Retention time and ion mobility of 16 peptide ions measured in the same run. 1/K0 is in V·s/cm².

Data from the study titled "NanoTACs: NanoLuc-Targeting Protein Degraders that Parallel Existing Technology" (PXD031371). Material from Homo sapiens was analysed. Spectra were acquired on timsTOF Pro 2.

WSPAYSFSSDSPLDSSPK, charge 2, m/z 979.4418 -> 1/K0 1.125, RT 88.0 min
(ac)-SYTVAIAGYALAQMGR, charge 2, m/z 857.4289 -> 1/K0 1.080, RT 119.3 min
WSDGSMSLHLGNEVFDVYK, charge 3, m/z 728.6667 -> 1/K0 0.866, RT 96.5 min
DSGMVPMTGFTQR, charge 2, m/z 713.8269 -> 1/K0 0.955, RT 75.1 min
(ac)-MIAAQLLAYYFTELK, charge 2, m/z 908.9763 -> 1/K0 1.174, RT 119.3 min
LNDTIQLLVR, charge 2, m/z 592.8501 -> 1/K0 0.888, RT 82.4 min
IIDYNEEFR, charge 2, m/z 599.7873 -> 1/K0 0.905, RT 63.6 min
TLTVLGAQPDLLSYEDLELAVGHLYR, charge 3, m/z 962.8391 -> 1/K0 1.096, RT 112.3 min
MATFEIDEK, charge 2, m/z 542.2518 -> 1/K0 0.869, RT 59.5 min
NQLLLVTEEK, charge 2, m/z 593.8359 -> 1/K0 0.910, RT 63.9 min
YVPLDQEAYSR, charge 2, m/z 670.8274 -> 1/K0 0.928, RT 57.3 min
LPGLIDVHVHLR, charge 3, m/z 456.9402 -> 1/K0 0.784, RT 77.5 min
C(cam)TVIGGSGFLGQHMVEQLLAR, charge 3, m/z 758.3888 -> 1/K0 0.908, RT 103.0 min
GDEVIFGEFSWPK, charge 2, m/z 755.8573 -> 1/K0 1.027, RT 102.6 min
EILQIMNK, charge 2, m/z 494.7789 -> 1/K0 0.816, RT 63.9 min
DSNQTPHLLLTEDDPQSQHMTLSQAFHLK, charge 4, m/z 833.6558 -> 1/K0 1.021, RT 91.2 min